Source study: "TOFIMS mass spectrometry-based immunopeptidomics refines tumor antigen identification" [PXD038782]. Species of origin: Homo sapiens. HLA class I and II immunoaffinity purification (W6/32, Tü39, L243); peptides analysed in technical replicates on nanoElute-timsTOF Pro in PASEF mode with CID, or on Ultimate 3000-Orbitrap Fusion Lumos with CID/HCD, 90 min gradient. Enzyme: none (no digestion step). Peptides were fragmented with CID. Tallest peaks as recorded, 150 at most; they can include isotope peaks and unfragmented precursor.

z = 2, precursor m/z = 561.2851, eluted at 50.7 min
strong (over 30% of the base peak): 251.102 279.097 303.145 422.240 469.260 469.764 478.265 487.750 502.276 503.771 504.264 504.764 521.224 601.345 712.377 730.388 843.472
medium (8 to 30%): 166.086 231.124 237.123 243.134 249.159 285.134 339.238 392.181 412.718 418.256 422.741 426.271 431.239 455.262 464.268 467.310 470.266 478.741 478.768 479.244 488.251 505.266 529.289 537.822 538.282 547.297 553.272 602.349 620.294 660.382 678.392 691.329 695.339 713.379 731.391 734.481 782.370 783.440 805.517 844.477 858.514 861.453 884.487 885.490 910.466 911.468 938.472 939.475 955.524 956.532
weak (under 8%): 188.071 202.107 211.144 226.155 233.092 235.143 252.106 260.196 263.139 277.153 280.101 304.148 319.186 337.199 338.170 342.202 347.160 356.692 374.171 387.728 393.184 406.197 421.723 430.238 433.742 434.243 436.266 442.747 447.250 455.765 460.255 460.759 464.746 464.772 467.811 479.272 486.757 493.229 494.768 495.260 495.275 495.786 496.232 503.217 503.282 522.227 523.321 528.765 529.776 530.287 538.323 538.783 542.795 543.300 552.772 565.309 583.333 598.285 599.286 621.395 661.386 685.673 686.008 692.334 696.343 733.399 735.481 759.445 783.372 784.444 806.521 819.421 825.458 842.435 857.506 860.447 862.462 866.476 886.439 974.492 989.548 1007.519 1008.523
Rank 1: DYLEVAKHF
Reliability: 0.99
Other possibilities: none
Molecular formula: C53H76N12O15 | Theoretical neutral mass: 1120.5553 Da | Matched intensity: 48% | Backbone bonds with an ion: 8 of 8 | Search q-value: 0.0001 | From protein: Cyclic AMP-dependent transcription factor ATF-4 (ATF4, P18848) | Protein positions: 36-44 | Protein's organism: Homo sapiens | Observed mass: 1120.556 Da | Order not fixed by the main ion series: none
Peak labels: 166.086 (y(1)) | 303.145 (y(2)) | 431.239 (y(3)) | 502.276 (y(4)) | 601.345 (y(5)) | 730.388 (y(6)) | 843.472 (y(7)) | 422.240 (y(7)^2) | 503.771 (y(8)^2) | 279.097 (b(2)) | 392.181 (b(3)) | 521.224 (b(4)) | 620.294 (b(5)) | 691.329 (b(6)) | 819.421 (b(7)) | 478.741 (b(8)^2) | 285.134 (y(2)-H2O) | 712.377 (y(6)-H2O) | 356.692 (y(6)-H2O^2) | 825.458 (y(7)-H2O) | 494.768 (y(8)-H2O^2) | 495.260 (y(8)-NH3^2) | 374.171 (b(3)-H2O) | 503.217 (b(4)-H2O) | 938.472 (b(8)-H2O) | 251.102 (a(2)) | 493.229 (a(4)) | 552.772 (precursor-NH3^2) | 243.134 (internal-LE) | 249.159 (internal-YL-CO) | 277.153 (internal-YL) | 337.199 (internal-AKH) | 342.202 (internal-LEV) | 406.197 (internal-YLE) | 436.266 (internal-VAKH) | 505.266 (internal-YLEV) | 252.106 (a(2) iso1) | 280.101 (b(2) iso1) | 304.148 (y(2) iso1) | 393.184 (b(3) iso1) | 422.741 (y(7)^2 iso1) | 479.244 (b(8)^2 iso1) | 495.275 (y(8)-H2O^2 iso1) | 503.282 (y(4) iso1) | 522.227 (b(4) iso1) | 602.349 (y(5) iso1) | 692.334 (b(6) iso1) | 713.379 (y(6)-H2O iso1) | 731.391 (y(6) iso1) | 844.477 (y(7) iso1) | 939.475 (b(8)-H2O iso1)
Apparently also in the isolation window: LPKSPPYTAF/2 at m/z 560.81, with 211.144 (b(2)) | 237.123 (y(2)) | 338.170 (y(3)) | 339.238 (b(3)) | 426.271 (b(4)) | 523.321 (b(5)) | 598.285 (y(5)) | 695.339 (y(6)) | 782.370 (y(7)) | 783.440 (b(7)) | 884.487 (b(8)) | 910.466 (y(8)) | 955.524 (b(9)) | 1007.519 (y(9))